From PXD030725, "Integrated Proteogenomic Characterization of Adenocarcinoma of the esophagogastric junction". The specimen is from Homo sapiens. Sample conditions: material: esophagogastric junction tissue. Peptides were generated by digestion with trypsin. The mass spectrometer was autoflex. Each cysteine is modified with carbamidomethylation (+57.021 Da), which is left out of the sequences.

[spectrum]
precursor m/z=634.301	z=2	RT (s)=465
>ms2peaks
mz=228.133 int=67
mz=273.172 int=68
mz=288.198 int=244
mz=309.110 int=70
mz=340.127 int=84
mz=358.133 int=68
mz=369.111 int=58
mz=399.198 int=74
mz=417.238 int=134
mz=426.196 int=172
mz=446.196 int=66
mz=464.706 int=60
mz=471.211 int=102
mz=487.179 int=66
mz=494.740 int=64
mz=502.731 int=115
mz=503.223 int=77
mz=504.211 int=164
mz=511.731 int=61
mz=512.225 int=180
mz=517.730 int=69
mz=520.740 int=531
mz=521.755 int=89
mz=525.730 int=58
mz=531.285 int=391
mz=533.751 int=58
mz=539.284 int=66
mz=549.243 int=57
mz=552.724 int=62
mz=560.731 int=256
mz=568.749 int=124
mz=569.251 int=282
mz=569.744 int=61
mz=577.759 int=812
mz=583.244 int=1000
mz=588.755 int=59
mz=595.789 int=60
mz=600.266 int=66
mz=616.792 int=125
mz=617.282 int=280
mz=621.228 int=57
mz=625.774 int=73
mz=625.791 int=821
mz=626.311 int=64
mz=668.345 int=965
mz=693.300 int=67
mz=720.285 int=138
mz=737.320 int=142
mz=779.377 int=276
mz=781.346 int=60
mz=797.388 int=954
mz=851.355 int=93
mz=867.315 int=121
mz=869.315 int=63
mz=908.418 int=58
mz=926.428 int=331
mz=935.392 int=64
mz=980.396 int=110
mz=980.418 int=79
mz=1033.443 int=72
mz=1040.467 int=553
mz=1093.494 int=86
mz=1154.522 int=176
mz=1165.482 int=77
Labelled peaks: 583.244 b5-NH3 | 668.345 y5 | 797.388 y6 | 625.791 precursor-NH3++ | 577.759 y9++ | 1040.467 y8 | 520.740 y8++ | 531.285 y4 | 926.428 y7 | 569.251 y9-NH3++ | 779.377 y6-H2O | 288.198 y2 | 512.225 y8-NH3++ | 1154.522 y9 | 737.320 b6 | 720.285 b6-NH3 | 417.238 y3 | 568.749 y9-H2O++ | 980.396 b8 | 471.211 b4 | 851.355 b7 | 1093.494 b9 | 399.198 y6++ | 358.133 NNE internal | 228.133 b2 | 487.179 NNEE internal | 600.266 b5 | 511.731 y8-H2O++ | 908.418 y7-H2O
Best candidate: LNNEEHNELR
Confidence: 99%
Could also be: none
Mods: none
Explained intensity: 74%
Bond coverage: 9 of 9
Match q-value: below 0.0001
Organism: Homo sapiens
Observed mass: 1266.587 Da
Order not fixed by the main ion series: none